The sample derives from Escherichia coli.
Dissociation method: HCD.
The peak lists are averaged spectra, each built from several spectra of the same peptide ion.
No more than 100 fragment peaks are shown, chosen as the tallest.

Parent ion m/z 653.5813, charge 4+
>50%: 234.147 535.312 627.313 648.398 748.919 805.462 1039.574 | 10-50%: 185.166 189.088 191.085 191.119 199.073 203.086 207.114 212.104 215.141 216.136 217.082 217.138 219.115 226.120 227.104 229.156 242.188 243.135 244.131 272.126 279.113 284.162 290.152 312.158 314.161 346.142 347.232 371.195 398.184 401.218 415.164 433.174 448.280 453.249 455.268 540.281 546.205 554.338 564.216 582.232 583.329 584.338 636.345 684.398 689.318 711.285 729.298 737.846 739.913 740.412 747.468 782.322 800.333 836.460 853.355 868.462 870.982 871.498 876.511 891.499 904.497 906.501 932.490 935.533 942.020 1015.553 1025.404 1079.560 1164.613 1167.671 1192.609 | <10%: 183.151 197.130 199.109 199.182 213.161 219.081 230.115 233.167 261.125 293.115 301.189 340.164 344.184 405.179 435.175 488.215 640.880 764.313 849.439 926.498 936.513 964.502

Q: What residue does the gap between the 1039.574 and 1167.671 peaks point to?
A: The match is lysine (K): gap 128.097, residue mass 128.095.

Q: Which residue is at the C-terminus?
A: Residue: lysine (K).

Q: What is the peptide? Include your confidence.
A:
#1 ESFSMFAAMLESLKYEVISTLSK, probability 99%

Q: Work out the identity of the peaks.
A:
535.31  y5
1039.57  y9
805.46  y14^2+
748.92  y13^2+
648.40  y6
234.15  y2
684.40  y12^2+
870.98  y15^2+
876.51  y8
906.50  y16^2+
747.47  y7
740.41  y13-NH3^2+
739.91  y13-H2O^2+
433.17  b4-H2O
215.14  int(TL)
1167.67  y10
191.09  int(SM-CO)
853.36  b8-H2O
584.34  y10^2+
782.32  b7-H2O
871.50  y15^2+ 13C
711.29  b6-H2O
564.22  b5-H2O
448.28  y4
347.23  y3
243.14  int(LE)
942.02  y17^2+
199.07  b2-H2O
582.23  b5
219.12  int(FA)
216.14  y2-H2O
242.19  int(LK)
279.11  int(MF)
346.14  b3-H2O
1015.55  y18^2+
185.17  int(VI-CO)
191.12  int(FA-CO)
189.09  a2
729.30  b6
290.15  int(FAA)
217.08  b2
800.33  b7
203.09  int(AM)
640.88  y11^2+
293.12  int(YE)
219.08  int(SM)
213.16  int(VI)
197.13  int(TL-H2O)

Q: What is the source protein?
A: Protein translocase subunit SecA (secA, P10408), residues 806 to 828.